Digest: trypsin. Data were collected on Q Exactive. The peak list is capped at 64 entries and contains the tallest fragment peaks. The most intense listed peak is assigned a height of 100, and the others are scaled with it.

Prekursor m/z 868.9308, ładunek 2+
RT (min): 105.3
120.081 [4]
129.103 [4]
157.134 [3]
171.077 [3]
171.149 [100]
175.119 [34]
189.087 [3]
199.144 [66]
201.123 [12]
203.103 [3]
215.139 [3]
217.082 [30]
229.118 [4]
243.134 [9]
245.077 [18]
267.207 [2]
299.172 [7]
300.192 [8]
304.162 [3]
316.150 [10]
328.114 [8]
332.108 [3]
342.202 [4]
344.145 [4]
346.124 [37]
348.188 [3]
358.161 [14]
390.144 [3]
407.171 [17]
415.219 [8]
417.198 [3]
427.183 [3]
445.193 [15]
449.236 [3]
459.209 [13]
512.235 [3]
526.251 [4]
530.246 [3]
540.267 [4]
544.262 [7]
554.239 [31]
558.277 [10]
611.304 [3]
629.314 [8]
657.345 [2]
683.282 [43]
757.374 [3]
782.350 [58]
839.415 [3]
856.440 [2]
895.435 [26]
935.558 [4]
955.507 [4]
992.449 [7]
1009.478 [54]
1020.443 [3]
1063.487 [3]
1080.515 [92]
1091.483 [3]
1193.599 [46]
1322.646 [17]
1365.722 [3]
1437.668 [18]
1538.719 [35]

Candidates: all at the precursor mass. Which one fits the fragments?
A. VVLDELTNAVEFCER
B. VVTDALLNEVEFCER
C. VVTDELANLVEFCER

The answer is C.

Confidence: 99%
Matched peaks: y1 = 175.119, y2 = 304.162, y3 = 407.171, y4 = 554.239, y5 = 683.282, y6 = 782.350, y7 = 895.435, y8 = 1009.478, y9 = 1080.515, y10 = 1193.599, y11 = 1322.646, y12 = 1437.668, y13 = 1538.719, b2 = 199.144, b3 = 300.192, b4 = 415.219, b5 = 544.262, b6 = 657.345, b9 = 955.507, y3-NH3 = 390.144, y8-NH3 = 992.449, y9-NH3 = 1063.487, b5-H2O = 526.251, a2 = 171.149, int(TD-CO) = 189.087, int(VT) = 201.123, int(EL-CO) = 215.139, int(TD) = 217.082, int(VE) = 229.118, int(EL) = 243.134, int(DE) = 245.077, int(LAN) = 299.172, int(VTD) = 316.150, int(TDE-H2O) = 328.114, int(LVE) = 342.202, int(TDE) = 346.124, int(DEL) = 358.161, int(VTDE) = 445.193, int(TDEL) = 459.209, imm(F) = 120.081